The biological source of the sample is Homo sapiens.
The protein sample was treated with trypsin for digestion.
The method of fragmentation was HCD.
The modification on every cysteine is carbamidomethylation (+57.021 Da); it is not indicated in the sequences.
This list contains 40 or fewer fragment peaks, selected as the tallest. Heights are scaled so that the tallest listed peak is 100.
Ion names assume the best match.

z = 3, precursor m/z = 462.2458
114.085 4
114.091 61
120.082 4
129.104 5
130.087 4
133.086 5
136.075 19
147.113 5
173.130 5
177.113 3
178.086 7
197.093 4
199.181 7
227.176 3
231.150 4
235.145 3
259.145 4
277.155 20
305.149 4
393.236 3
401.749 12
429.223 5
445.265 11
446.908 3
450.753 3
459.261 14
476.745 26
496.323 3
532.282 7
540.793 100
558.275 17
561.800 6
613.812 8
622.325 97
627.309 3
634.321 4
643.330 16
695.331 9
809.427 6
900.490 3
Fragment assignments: 147.113 (y1 +K), 401.749 (y6(2+)), 459.261 (y7(2+) +D), 540.793 (y8(2+) +Y), 622.325 (y9(2+) +Y), 305.149 (b2 +(ac)-VY), 129.104 (y1-18), 130.087 (y1-17), 393.236 (y6-17(2+)), 900.490 (y7-17), 450.753 (y7-17(2+)), 532.282 (y8-17(2+)), 613.812 (y9-17(2+)), 114.091 (a1), 277.155 (a2), 136.075 (imm(Y))
Matches:
1) (ac)-VYYDLTRERK, 0.99
Modified residues: acetylation on the N-terminus; Chemical formula: C62H97N17O19; Protein: 2-oxoglutarate dehydrogenase complex component E1 (OGDH, Q02218); Location: 908-917; Neutral mass: 1383.716 Da; Residues whose order the peaks leave open: L5-R9